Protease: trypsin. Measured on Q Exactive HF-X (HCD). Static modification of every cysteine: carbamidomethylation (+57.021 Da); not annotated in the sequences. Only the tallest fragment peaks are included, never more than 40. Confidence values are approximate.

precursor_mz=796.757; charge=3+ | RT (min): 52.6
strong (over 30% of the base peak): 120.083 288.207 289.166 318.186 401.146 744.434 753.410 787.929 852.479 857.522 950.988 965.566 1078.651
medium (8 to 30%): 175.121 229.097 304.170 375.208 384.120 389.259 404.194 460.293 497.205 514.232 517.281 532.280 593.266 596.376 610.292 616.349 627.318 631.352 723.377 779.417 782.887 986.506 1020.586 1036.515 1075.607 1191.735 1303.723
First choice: LGFVAPTAGQEASQLASHYAIEK
Match confidence: 60%
Alternatives: something else - 40%
Measured neutral mass: 2387.249 Da
Ions assigned:
m/z 950.988: y18^2+
m/z 986.506: y19^2+ +A
m/z 318.186: b3 +LGF
m/z 120.083: imm(F)